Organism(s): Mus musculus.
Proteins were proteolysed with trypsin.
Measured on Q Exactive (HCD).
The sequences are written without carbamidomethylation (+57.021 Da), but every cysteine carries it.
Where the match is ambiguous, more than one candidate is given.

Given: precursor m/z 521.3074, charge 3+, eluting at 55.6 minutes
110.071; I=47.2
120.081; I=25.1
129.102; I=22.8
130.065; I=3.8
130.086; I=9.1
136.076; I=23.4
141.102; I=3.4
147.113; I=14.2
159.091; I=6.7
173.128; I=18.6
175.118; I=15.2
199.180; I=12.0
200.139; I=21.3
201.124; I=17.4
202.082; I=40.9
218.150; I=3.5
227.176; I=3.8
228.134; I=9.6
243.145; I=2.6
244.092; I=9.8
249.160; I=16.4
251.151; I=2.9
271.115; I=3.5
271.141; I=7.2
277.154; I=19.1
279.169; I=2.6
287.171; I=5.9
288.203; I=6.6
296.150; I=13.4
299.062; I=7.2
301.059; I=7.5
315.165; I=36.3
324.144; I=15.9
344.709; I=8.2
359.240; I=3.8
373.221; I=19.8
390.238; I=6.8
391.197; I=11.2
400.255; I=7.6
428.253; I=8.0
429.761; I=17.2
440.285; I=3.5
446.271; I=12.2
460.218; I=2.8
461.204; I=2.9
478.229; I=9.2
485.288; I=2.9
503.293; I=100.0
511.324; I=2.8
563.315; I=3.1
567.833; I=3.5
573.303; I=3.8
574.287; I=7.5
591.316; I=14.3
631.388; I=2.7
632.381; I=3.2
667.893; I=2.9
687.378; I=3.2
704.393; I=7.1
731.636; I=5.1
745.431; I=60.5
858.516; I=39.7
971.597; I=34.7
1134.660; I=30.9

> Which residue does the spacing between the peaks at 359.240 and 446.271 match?
The observed gap, 87.031, agrees with the residue mass of serine (S), 87.032.

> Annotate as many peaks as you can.
y5	503.29
y6	745.43
int(SN)	202.08
y7	858.52
b3	315.17
y8	971.60
y9	1134.66
imm Y	136.08
int(NI-CO)	200.14
y6(2+)	373.22
int(IY)	277.15
a2	173.13
b2	201.12
y7(2+)	429.76
int(IY-CO)	249.16
y1	175.12
b5	591.32
y4	446.27
int(LI-CO)	199.18
int(NIY)	391.20
int(NI)	228.13
int(SNIY)	478.23
b4	428.25
a4	400.26
b5-NH3	574.29
b6	704.39
int(IYL)	390.24
y2	288.20
a3	287.17
y3	359.24
int(LI)	227.18
b5-H2O	573.30
y9(2+)	567.83
a5	563.32
y5-H2O	485.29
y5-H2O(2+)	243.15

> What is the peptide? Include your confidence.
ISNIYLIK[GG]GSALR
Conf.: 0.99

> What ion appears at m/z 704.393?
m/z 704.393 = b6; the first 6 residues (ISNIYL), charge 1+.

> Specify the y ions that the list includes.
y1, y2, y3, y4, y5, y6, y7, y8 and y9.